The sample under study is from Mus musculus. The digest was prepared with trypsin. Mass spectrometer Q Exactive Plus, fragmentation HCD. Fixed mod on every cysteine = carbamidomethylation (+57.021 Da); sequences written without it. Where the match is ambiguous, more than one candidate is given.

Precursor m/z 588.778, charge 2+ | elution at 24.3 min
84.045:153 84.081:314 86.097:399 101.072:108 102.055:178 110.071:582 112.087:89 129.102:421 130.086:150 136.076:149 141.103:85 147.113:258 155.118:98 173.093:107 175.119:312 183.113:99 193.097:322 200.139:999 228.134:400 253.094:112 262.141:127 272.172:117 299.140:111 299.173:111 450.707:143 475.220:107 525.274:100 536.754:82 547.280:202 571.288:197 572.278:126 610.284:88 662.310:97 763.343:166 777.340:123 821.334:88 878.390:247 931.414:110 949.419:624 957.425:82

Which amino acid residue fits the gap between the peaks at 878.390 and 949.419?
The gap is 71.029, which matches alanine (A), residue mass 71.037.

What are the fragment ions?
m/z 200.139: a(2)+
m/z 949.419: y(8)+
m/z 129.102: y(1)-H2O+
m/z 228.134: b(2)+
m/z 86.097: Imm-L/I
m/z 84.081: Imm-K-NH3
m/z 147.113: y(1)+
m/z 878.390: y(7)+
m/z 547.280: y(4)+
m/z 102.055: Imm-E
m/z 84.045: Imm-E-H2O
m/z 130.086: y(1)-NH3+
m/z 262.141: y(2)+
m/z 777.340: y(6)+
m/z 299.173: b(3)+
m/z 931.414: y(8)-H2O+
m/z 475.220: y(8)++
m/z 173.093: int. AT
m/z 662.310: y(5)+
m/z 112.087: Imm-R-NH3

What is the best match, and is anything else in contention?
NIATDDERDK
ID confidence: 99%

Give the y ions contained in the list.
y1, y2, y4, y5, y6, y7 and y8.

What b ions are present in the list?
b2 and b3.

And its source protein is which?
Sodium/potassium-transporting ATPase subunit beta-2 (Atp1b2, P14231), residues 267 to 276.

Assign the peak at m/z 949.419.
Assignment for m/z 949.419: y(8)+, i.e. the last 8 residues (ATDDERDK), charge 1+.